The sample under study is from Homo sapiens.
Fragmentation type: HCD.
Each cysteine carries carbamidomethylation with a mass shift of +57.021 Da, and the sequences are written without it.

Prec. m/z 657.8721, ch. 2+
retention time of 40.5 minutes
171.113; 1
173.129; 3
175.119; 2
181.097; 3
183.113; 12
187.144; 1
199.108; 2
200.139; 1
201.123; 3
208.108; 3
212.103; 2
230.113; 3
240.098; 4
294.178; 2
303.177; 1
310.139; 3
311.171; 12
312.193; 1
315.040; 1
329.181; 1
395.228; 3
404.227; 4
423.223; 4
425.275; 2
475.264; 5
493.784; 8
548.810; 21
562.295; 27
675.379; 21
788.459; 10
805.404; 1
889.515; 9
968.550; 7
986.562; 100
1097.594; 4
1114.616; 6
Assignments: y(1) = 175.119, y(3) = 303.177, y(4) = 404.227, y(5) = 475.264, y(6) = 562.295, y(7) = 675.379, y(8) = 788.459, y(9) = 889.515, y(10) = 986.562, y(10)²⁺ = 493.784, y(11) = 1114.616, b(2) = 201.123, b(3) = 329.181, y(10)-H2O = 968.550, y(11)-NH3 = 1097.594, y(11)-H2O²⁺ = 548.810, b(2)-H2O = 183.113, b(3)-H2O = 311.171, a(2) = 173.129, int. PT-CO = 171.113, int. PT-H2O = 181.097, int. PT = 199.108, int. TQ-H2O = 212.103, int. TQ = 230.113, int. PTL = 312.193, int. PTLL = 425.275
Peptide call: VTQPTLLSATAGR
Certainty: secure, 99%
Mods: none; Formula: C56H99N17O19; Monoisotopic mass: 1313.7303 Da; Explained intensity: 92%; Backbone bonds with an ion: 10 of 12; Source protein: AT-rich interactive domain-containing protein 3B (ARID3B, Q8IVW6); Position in protein: 47-59; Protein's organism: Homo sapiens; Order not shown by the fragments: V1-T2, A11-G12